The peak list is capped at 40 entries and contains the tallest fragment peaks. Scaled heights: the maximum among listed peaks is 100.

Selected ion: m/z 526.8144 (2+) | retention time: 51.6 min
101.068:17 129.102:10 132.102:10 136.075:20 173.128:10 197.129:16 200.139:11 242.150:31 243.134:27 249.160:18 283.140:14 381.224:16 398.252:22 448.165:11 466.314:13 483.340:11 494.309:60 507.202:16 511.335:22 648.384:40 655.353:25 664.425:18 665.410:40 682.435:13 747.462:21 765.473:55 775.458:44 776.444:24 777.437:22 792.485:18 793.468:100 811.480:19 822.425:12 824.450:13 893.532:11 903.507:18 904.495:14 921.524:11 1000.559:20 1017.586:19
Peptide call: QLRLPGQQL [high, 99%]
Mods: none; Elemental formula: C46H81N15O13; Precursor mass error: +0.4 ppm; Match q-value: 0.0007; Protein's organism: Homo sapiens; Neutral mass: 1051.614 Da; Order not shown by the fragments: Q1-L2, P5-G6
Peak identities: 132.10 (y1); 242.15 (b2); 243.13 (y2-NH3); 283.14 (int PGQ); 381.22 (b3-NH3); 398.25 (b3); 483.34 (a4); 494.31 (b4-NH3); 511.34 (b4); 648.38 (b6-NH3); 665.41 (b6); 765.47 (a7); 775.46 (b7-H2O); 776.44 (b7-NH3); 793.47 (b7); 811.48 (y7); 893.53 (a8); 903.51 (b8-H2O); 904.50 (b8-NH3); 921.52 (b8)

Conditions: The biological material was derived from Homo sapiens. Sample details: run type: fraction series; strain: SK-N-MC expressing HLA-A*02:01; material: cells; health: Ewing sarcoma; treatment: untreated; extract: HLA class I peptides (bb7.2 immunoprecipitation); fraction: 9. No protease was added before measurement. Acquired on Orbitrap Fusion.